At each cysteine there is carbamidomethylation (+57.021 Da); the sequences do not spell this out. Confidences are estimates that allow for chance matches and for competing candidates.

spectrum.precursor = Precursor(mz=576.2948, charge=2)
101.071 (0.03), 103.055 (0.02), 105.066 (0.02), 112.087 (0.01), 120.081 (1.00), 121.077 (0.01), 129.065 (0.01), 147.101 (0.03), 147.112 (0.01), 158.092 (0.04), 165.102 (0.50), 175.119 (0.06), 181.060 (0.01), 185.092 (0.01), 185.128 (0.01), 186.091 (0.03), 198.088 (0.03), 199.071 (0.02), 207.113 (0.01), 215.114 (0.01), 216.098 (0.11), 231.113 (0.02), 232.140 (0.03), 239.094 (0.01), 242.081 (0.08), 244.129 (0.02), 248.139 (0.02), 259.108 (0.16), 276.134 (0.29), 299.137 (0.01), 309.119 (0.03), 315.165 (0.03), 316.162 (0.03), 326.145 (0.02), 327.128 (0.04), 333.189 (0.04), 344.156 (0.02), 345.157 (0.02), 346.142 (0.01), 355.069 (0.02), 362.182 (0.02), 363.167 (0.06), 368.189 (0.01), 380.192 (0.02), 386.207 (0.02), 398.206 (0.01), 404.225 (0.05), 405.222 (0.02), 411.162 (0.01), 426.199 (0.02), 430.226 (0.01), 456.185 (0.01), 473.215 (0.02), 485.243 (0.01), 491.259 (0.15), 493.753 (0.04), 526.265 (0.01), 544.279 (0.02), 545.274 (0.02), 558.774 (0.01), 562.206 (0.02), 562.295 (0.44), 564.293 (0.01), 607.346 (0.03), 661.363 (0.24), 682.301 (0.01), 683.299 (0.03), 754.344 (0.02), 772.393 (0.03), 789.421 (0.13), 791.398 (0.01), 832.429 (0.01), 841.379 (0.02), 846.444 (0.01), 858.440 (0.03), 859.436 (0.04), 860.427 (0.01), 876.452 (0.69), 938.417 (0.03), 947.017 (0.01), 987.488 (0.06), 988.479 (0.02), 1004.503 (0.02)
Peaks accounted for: y1 175.119, y2 232.140, y3 333.189, y4 404.225, y5 491.259, y6 562.295, y7 661.363, y8 789.421, y9 876.452, y10 1004.503, b2 276.134, b3 363.167, y1-NH3 158.092, y2-NH3 215.114, y3-NH3 316.162, y6-H2O 544.279, y8-NH3 772.393, y9-H2O 858.440, y10-NH3 987.488, y10-H2O²⁺ 493.753, b2-NH3 259.108, b3-H2O 345.157, b3-NH3 346.142, b4-H2O 473.215, a2 248.139, int. QS-H2O 198.088, int. QS 216.098, int. SQV 315.165, int. QSQ-H2O 326.145, int. QSQ 344.156, Q immonium 101.071, R-NH3 immonium 112.087, F immonium 120.081, y9-H2O+i 859.436
Rank 1: FQSQVASATGR
Confidence: almost certain
Formula: C48H78N16O17 | Calculated mass: 1150.5731 Da | Mass error: +1.7 ppm | Protein match: Uncharacterized protein (CHLRE_13g573500v5, A8HSW0)

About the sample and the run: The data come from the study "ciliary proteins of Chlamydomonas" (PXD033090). Origin (species): Chlamydomonas reinhardtii. Conditions of this sample: strain: 21gr (CC-1690, mt+); genotype: wild type; material: cilia. Peptides were generated by digestion with trypsin. Instrument used: Q Exactive HF. Fragmentation used: HCD.